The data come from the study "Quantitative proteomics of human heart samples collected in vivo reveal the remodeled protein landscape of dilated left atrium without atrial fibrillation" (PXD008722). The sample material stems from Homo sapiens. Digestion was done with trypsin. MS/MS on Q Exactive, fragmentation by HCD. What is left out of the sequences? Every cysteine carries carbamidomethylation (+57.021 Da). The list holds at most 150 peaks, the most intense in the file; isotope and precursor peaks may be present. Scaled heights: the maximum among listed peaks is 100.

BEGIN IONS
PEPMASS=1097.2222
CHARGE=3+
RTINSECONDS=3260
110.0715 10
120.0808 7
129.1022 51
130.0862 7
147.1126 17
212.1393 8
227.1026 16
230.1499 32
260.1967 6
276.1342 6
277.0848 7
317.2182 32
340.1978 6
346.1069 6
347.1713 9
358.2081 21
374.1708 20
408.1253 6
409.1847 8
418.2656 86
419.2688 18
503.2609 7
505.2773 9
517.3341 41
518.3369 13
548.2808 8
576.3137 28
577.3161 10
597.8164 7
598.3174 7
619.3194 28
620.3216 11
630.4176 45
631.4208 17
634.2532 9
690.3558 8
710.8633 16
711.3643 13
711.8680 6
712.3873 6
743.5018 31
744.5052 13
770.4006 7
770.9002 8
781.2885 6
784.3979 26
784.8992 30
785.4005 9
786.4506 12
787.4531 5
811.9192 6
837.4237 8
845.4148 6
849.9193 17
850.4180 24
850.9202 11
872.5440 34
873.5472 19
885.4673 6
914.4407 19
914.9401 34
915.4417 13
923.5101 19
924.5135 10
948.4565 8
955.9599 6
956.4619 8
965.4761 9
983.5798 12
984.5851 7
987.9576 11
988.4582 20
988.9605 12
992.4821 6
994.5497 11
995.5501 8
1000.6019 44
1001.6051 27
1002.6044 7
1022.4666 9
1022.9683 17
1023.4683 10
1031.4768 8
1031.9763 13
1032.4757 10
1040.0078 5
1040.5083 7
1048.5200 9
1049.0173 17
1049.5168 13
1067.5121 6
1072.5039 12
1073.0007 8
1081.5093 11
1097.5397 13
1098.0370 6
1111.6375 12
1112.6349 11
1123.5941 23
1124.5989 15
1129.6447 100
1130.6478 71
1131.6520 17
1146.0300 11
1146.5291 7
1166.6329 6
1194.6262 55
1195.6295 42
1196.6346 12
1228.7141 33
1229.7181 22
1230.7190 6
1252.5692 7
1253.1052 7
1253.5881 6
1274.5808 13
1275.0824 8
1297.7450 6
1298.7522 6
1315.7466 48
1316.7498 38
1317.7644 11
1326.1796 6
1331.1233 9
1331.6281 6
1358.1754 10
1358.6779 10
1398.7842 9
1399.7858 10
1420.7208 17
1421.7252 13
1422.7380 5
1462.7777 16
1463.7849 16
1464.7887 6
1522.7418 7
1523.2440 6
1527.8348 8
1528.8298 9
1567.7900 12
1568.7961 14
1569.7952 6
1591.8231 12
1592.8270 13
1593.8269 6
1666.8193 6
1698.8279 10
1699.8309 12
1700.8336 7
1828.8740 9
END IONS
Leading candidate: TKQFAPIHAEAPEFMEM(ox)SVEQEILVTGIK
Estimated probability: 0.99
Modified residues: oxidation on M17 | Calculated monoisotopic mass: 3288.6410 Da | Backbone bonds with an ion: 25 of 28 | From protein: ATP synthase F(1) complex subunit beta, mitochondrial (ATP5F1B, P06576) | Residues: 160-188 | Protein's organism: Homo sapiens
Fragment annotation:
147.11	y1
260.20	y2
317.22	y3
418.27	y4
517.33	y5
630.42	y6
743.50	y7
872.54	y8
1000.60	y9
1129.64	y10
1228.71	y11
1315.75	y12
1462.78	y13
1591.82	y14
1048.52	y18^2
230.15	b2
358.21	b3
505.28	b4
576.31	b5
786.45	b7
923.51	b8
994.55	b9
1123.59	b10
1194.63	b11
597.82	b11^2
1420.72	b13
710.86	b13^2
1567.79	b14
784.40	b14^2
1698.83	b15
849.92	b15^2
914.44	b16^2
987.96	b17^2
1031.48	b18^2
129.10	y1-18
130.09	y1-17
983.58	y9-17
1111.64	y10-18
1297.75	y12-18
1398.78	y13-64
1527.83	y14-64
1040.01	y18-17^2
212.14	b2-18
340.20	b3-18
1022.47	b18-18^2
1022.97	b18-17^2
1072.50	b19-17^2
1166.63	a11
227.10	internal-PE
276.13	internal-QF
277.08	internal-EM(ox)
347.17	internal-QFA
374.17	internal-PEF
408.13	internal-MEM(ox)
409.18	internal-HAEA
548.28	internal-PIHAE
619.32	internal-PIHAEA
634.25	internal-PEFME
781.29	internal-PEFMEM(ox)
110.07	imm. H
120.08	imm. F
419.27	y4 isotope
518.34	y5 isotope
577.32	b5 isotope
598.32	b11^2 isotope
620.32	internal-PIHAEA isotope
631.42	y6 isotope
711.36	b13^2 isotope
711.87	b13^2 2nd isotope
744.51	y7 isotope
784.90	b14^2 isotope
785.40	b14^2 2nd isotope
787.45	b7 isotope
850.42	b15^2 isotope
850.92	b15^2 2nd isotope
873.55	y8 isotope
914.94	b16^2 isotope
915.44	b16^2 2nd isotope
924.51	b8 isotope
984.59	y9-17 isotope
988.46	b17^2 isotope
988.96	b17^2 2nd isotope
995.55	b9 isotope
1001.61	y9 isotope
1002.60	y9 2nd isotope
1023.47	b18-17^2 isotope
1031.98	b18^2 isotope
1032.48	b18^2 2nd isotope
1040.51	y18-17^2 isotope
1049.02	y18^2 isotope
1049.52	y18^2 2nd isotope
1073.00	b19-17^2 isotope
1112.63	y10-18 isotope
1124.60	b10 isotope
1130.65	y10 isotope
1131.65	y10 2nd isotope
1195.63	b11 isotope
1196.63	b11 2nd isotope
1229.72	y11 isotope
1230.72	y11 2nd isotope
1298.75	y12-18 isotope
1316.75	y12 isotope
1317.76	y12 2nd isotope
1399.79	y13-64 isotope
1421.73	b13 isotope
1422.74	b13 2nd isotope
1463.78	y13 isotope
1464.79	y13 2nd isotope
1528.83	y14-64 isotope
1568.80	b14 isotope
1569.80	b14 2nd isotope
1592.83	y14 isotope
1593.83	y14 2nd isotope
1699.83	b15 isotope
1700.83	b15 2nd isotope